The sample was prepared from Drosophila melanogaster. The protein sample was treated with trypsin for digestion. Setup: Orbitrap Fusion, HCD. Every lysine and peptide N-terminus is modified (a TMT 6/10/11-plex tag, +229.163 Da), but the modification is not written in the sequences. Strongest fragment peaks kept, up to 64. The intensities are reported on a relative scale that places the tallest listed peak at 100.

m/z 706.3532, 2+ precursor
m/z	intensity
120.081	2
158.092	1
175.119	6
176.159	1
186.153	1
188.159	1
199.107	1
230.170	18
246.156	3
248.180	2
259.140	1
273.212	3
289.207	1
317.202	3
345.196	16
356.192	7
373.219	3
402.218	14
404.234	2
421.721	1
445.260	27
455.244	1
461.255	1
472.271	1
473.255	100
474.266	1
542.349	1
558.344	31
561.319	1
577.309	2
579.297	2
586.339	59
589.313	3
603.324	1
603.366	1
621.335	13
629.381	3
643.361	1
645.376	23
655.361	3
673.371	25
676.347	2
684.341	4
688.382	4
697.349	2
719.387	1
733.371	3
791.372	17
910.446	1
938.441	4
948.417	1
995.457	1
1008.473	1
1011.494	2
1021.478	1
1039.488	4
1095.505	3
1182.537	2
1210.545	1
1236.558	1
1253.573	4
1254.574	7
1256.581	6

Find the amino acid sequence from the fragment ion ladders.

The neutral mass calculated from the precursor m/z 706.3532 and charge 2+ is 1410.692 Da.

Here is the y series, read from the C-terminus and starting from water plus a proton (19.018):
y1 175.119: +156.101 = R
y3 373.219: +198.100 = possibly P + T (order not shown)
y4 474.266: +101.047 = T
y5 621.335: +147.069 = F
y? 1008.473: +387.138 = residues left unassigned
y? 1095.505: +87.032 = S
The whole peptide (MH+) lies 316.19 above the last y ion, matching S with the terminal +229.16

b-ion series, N-terminus onward, starting at 1.007 (a proton):
b1 317.202: +316.195 = S with the terminal +229.16
b2 404.234: +87.032 = S
b3 461.255: +57.021 = G
b4 589.313: +128.058 = Q
b5 676.347: +87.034 = S
b6 791.372: +115.025 = D
b7 938.441: +147.069 = F
b8 1039.488: +101.047 = T
Delta mass, final b ion to full peptide (MH+ minus water): 354.20 = residues left unassigned

These singly charged ions give only part of the sequence: SSGQSDFT(198.100 Da)R.

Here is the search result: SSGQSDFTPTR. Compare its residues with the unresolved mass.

PT weighs 198.100, for the gap of 198.100.
Whole peptide: calculated 1410.694 Da, measured 1410.692.

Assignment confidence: almost certain, 99%
Assigned peaks: 120.081: immonium F | 158.092: y1-NH3 | 175.119: y1 | 230.170: cleaved tag | 259.140: y2-NH3 | 289.207: a1 | 317.202: b1 | 356.192: y3-NH3 | 373.219: y3 | 404.234: b2 | 461.255: b3 | 474.266: y4 | 561.319: a4 | 589.313: b4 | 603.324: y5-H2O | 621.335: y5 | 676.347: b5 | 697.349: parent-H2O^2+ | 791.372: b6 | 910.446: a7 | 938.441: b7 | 1008.473: y9 | 1011.494: a8 | 1021.478: b8-H2O | 1039.488: b8 | 1095.505: y10